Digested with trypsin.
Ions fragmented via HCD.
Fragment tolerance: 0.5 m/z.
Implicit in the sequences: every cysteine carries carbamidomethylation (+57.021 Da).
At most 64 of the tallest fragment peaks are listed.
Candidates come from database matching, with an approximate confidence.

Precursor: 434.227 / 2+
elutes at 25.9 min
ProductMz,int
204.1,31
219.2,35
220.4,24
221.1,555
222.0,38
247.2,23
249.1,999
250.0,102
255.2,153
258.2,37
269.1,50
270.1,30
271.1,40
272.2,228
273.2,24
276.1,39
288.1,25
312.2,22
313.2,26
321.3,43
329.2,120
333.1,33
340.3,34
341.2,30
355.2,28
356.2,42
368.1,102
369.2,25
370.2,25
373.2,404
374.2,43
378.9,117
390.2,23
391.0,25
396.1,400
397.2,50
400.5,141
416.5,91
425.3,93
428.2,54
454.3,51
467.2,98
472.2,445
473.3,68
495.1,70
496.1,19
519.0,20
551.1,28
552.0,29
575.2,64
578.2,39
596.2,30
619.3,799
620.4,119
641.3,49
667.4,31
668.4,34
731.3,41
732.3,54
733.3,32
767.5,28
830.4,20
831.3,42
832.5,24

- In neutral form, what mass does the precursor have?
  The m/z less the proton mass (1.00728), all multiplied by 2, is 866.439 Da.

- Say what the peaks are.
  272.2 is y2 +PR | 373.2 is y3 +T | 472.2 is y4 +V | 619.3 is y5 +F | 378.9 is y6^2+ +H | 249.1 is b2 +[-17.0265]-QH | 396.1 is b3 +F | 495.1 is b4 +V | 596.2 is b5 +T | 255.2 is y2-NH3 | 355.2 is y3-H2O | 356.2 is y3-NH3 | 454.3 is y4-H2O | 578.2 is b5-H2O | 221.1 is a2 | 368.1 is a3 | 467.2 is a4 | 425.3 is parent-H2O^2+ | 374.2 is y3 isotope | 397.2 is b3 isotope | 473.3 is y4 isotope | 496.1 is b4 isotope | 620.4 is y5 isotope

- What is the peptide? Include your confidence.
  [-17.0265]-QHFVTPR - 0.99

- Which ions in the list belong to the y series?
  y2, y3, y4, y5 and y6.

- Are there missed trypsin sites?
  Zero missed sites.